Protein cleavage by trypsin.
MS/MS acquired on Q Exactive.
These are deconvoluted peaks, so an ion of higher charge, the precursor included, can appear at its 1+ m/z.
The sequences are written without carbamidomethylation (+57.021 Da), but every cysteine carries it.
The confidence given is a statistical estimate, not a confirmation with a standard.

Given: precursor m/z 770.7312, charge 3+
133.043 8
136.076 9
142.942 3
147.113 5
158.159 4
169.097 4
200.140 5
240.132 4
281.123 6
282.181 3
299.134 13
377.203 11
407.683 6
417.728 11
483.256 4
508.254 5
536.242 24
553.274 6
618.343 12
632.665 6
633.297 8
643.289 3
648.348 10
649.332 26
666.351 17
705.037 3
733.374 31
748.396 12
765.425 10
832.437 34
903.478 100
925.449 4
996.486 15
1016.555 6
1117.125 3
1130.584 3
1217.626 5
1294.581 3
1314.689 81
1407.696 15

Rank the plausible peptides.
* QGNGPVLVCAPSNIAVDQLTEK (secure)

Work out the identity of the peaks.
imm(C(cam)) = 133.043; y1 = 147.113; AP internal = 169.097; PSN-18 internal = 281.123; PSN internal = 299.134; y3 = 377.203; PSNIA internal = 483.256; b6-17 = 536.242; b6 = 553.274; y5 = 618.343; b7-18 = 648.348; b7-17 = 649.332; b7 = 666.351; y6 = 733.374; b8-17 = 748.396; b8 = 765.425; y7 = 832.437; y8 = 903.478; b9 = 925.449; b10 = 996.486; y9 = 1016.555; y10 = 1130.584; y11 = 1217.626; y12 = 1314.689; b14 = 1407.696

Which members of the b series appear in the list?
b6, b7, b8, b9, b10 and b14.

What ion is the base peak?
m/z 903.478 is due to y8, that is, the last 8 residues (AVDQLTEK), charge 1+.

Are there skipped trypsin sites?
No missed sites.